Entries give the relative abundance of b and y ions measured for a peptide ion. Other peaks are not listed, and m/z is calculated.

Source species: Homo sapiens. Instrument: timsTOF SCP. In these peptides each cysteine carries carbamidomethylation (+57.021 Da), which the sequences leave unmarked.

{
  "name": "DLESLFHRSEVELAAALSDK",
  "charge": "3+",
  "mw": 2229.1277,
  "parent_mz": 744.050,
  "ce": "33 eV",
  "mzs": [262.140,349.172,445.193,462.256,533.293,543.272,604.330,607.794,657.328,675.367,705.345,763.402,778.391,813.910,836.936,1001.516],
  "intensities": [69,49,40,35,65,40,49,66,40,33,28,46,90,100,13,73],
  "assignment": ["y2","y3","b4","y4","y5","b9++","y6","b10++","b11++","y7","b6","y14++","b13++","b14++","y15++","y18++"]
}

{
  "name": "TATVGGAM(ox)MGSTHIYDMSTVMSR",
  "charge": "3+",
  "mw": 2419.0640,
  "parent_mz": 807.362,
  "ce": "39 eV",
  "mzs": [274.140,430.230,492.260,558.288,593.308,792.861,926.407,931.899,967.417,1024.439,1089.470,1124.497],
  "intensities": [78,84,57,61,51,87,52,100,89,82,49,58],
  "assignment": ["b3","b5","y4","b7","y5","y14++","y8","y16++","y17++","y19++","y9","y21++"]
}

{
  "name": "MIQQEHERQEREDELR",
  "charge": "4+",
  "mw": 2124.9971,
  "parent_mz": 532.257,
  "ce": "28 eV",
  "mzs": [288.203,373.190,409.212,417.246,532.273,615.813,630.292,661.315,733.352,748.864,767.350,877.414],
  "intensities": [53,86,81,64,93,95,58,93,100,59,48,77],
  "assignment": ["y2","b3","y6++","y3","y4","y9++","b5","y5","b11++","y11++","b6","y13++"]
}

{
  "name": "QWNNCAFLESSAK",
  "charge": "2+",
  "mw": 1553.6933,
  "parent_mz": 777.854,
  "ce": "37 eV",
  "mzs": [305.182,392.214,429.188,521.257,543.231,634.341,781.409,852.446,1012.477,1240.563],
  "intensities": [38,69,17,32,100,77,40,51,50,45],
  "assignment": ["y3","y4","b3","y5","b4","y6","y7","y8","y9","y11"]
}

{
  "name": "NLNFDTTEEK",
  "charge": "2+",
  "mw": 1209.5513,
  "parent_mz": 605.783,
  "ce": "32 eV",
  "mzs": [228.134,276.155,342.177,405.198,489.246,506.246,607.293,705.320,722.320,869.389,983.432],
  "intensities": [54,63,98,58,58,55,100,47,46,75,78],
  "assignment": ["b2","y2","b3","y3","b4","y4","y5","b6","y6","y7","y8"]
}

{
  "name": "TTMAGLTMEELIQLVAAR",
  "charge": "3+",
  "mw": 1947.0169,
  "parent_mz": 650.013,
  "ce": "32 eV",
  "mzs": [317.193,416.262,529.346,657.404,676.333,770.488,772.429],
  "intensities": [65,83,70,61,68,52,100],
  "assignment": ["y3","y4","y5","y6","b7","y7","y14++"]
}

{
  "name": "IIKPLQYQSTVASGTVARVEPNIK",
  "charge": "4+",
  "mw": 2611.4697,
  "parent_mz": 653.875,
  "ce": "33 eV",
  "mzs": [260.197,355.270,452.323,471.293,536.313,563.833,565.407,586.837,592.343,600.335,635.859,636.372,671.378,671.890,693.466,699.404,720.912,771.436,794.441,814.952,855.505,856.529,879.493,926.542,960.513,984.588,1024.542,1025.610,1071.599,1271.736,1341.749,1342.773],
  "intensities": [68,65,43,76,84,99,33,78,100,46,87,77,90,72,32,18,74,70,74,70,23,59,52,43,26,62,52,18,37,30,26,31],
  "assignment": ["y2","b3","b4","y4","b9++","y10++","b5","b10++","y11++","y5","y12++","b11++","y13++","b12++","b6","y6","y14++","y15++","b15++","y16++","y7","b7","b17++","y8","y18++","b8","y19++","y9","b20++","b11","y13","b12"]
}

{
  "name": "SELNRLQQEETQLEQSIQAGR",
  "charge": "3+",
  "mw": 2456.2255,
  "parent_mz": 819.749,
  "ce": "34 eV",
  "mzs": [631.352,664.826,728.855,759.411,785.397,808.897,913.948,1007.519],
  "intensities": [50,83,88,52,88,60,73,100],
  "assignment": ["y6","b11++","b12++","y7","b13++","y14++","b15++","y17++"]
}

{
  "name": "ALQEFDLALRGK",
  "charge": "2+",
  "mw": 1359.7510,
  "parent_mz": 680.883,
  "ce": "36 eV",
  "mzs": [313.187,360.235,442.230,473.319,544.357,589.298,657.441,704.325,772.468,919.536,1001.530,1048.579,1176.637],
  "intensities": [20,48,62,49,90,13,100,39,68,76,15,45,34],
  "assignment": ["b3","y3","b4","y4","y5","b5","y6","b6","y7","y8","b9","y9","y10"]
}